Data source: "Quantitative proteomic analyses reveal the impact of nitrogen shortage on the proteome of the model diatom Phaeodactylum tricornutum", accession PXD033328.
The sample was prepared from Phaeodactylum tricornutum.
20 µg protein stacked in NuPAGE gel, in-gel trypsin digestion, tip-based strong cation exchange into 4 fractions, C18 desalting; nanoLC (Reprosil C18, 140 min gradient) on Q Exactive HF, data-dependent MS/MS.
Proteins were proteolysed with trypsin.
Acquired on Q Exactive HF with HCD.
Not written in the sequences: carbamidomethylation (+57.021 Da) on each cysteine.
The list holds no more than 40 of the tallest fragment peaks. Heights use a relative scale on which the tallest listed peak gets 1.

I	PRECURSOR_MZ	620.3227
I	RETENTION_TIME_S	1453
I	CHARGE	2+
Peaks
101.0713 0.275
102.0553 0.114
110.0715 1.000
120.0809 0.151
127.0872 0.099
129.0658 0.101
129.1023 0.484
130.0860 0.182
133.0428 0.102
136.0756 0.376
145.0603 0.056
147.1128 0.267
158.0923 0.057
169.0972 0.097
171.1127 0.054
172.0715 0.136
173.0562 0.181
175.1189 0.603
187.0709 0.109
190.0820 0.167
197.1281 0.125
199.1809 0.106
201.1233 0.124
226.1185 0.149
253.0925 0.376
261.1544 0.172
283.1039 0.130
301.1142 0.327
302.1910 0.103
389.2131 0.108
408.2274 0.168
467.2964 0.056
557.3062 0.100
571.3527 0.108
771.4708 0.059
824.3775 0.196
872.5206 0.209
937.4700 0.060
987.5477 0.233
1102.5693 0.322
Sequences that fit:
1. HDDTSISPVIR [0.99]
PTMs: none
Formula: C52H86N16O19
Cleavages seen: 6 of 10
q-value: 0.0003
Taxon: Phaeodactylum tricornutum
Observed mass: 1238.631 Da
Ion assignments: 175.1189 y1; 571.3527 y5; 771.4708 y7; 872.5206 y8; 987.5477 y9; 1102.5693 y10; 253.0925 b2; 158.0923 y1-NH3; 467.2964 y4-NH3; 110.0715 immonium H